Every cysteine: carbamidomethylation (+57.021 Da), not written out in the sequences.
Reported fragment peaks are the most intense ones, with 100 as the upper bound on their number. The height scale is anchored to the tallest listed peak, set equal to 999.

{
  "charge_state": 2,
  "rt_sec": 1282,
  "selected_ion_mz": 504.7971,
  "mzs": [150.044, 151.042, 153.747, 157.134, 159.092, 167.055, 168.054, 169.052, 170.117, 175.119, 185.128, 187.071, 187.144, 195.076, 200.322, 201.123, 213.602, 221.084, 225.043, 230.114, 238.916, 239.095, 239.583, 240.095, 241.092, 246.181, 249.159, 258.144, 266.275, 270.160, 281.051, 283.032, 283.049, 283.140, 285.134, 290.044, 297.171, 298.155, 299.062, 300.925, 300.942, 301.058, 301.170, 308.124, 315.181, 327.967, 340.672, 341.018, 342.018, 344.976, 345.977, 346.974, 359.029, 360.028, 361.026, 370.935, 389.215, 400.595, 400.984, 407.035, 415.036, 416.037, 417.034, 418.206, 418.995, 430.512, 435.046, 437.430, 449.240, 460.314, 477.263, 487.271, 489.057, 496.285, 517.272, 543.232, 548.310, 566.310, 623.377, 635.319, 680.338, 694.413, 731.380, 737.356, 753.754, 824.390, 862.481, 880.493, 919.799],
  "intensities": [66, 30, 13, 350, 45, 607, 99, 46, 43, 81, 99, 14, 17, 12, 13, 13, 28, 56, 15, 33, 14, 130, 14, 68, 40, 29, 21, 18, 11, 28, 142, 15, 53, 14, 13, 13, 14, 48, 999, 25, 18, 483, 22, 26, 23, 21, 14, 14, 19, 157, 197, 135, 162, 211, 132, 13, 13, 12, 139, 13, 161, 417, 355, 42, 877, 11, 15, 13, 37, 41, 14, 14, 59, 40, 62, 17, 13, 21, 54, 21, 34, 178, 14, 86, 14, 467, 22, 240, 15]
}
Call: KWAYK(hib)VK
Assignment confidence: 40%
Precursor neutral mass: 1007.580 Da
Fragment ions: 246.181 y2, 460.314 y3, 623.377 y4, 694.413 y5, 880.493 y6, 315.181 b2, 862.481 b6, 297.171 b2-H2O, 298.155 b2-NH3, 496.285 parent-NH3²⁺, 159.092 imm. W

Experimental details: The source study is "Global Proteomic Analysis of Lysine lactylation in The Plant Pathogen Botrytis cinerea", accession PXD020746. Proteome-wide survey of lysine lactylation in the necrotrophic plant pathogen Botrytis cinerea. Mycelial proteins from a pooled set of cultures were digested, lactylated peptides were enriched with a pan anti-lactyllysine antibody and identified by LC-MS/MS; there is no comparison between conditions. Sample conditions: organism: Botrytis cinerea; strain: B05.10; material: mycelium; genotype: wild type; medium: YEPD; extract: anti-lactyllysine enriched tryptic peptides. Proteins were subjected to digestion with trypsin. Instrument: Q Exactive HF, HCD.